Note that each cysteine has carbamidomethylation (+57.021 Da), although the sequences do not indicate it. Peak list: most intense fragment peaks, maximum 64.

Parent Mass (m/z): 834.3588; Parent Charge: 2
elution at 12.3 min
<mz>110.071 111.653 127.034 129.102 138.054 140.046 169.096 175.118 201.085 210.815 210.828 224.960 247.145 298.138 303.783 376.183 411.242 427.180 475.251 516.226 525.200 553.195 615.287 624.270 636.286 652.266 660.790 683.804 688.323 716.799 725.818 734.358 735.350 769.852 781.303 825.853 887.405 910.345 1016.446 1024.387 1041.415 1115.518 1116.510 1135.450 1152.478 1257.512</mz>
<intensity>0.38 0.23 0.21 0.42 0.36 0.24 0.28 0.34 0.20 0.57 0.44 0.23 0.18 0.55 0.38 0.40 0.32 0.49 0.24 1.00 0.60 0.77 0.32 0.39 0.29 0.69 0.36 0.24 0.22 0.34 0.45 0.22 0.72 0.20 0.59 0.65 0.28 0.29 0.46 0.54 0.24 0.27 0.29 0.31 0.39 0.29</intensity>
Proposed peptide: GDENHVEENKPAEEA (prob. 0.99)
Modifications: none
Precursor mass error: -2.4 ppm
Explained intensity: 53%
Backbone bonds with an ion: 8 of 14
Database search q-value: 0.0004
From protein: Failed axon connections homolog (LOC116292858, A0A6P8HM51)
Observed mass: 1666.703 Da
Specificity: one end was not made by the enzyme
Residues whose order the peaks leave open: G1-E3, N4-H5, P11-A12, E13-A15
Peak assignments: 516.226 is y5, 887.405 is y8, 1016.446 is y9, 1115.518 is y10, 683.804 is y12++, 553.195 is b5, 652.266 is b6, 781.303 is b7, 910.345 is b8, 1024.387 is b9, 1152.478 is b10, 660.790 is b12++, 201.085 is y2-H2O, 1135.450 is b10-NH3, 716.799 is b13-NH3++, 525.200 is a5, 624.270 is a6, 169.096 is int PA, 298.138 is int PAE, 427.180 is int PAEE, 110.071 is imm. H

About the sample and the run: The sample originates from Actinia fragacea. Experimental condition: extract: SDT buffer protein extract, trypsin digest. Proteins were digested with trypsin. Spectra were recorded on Q Exactive HF using HCD fragmentation.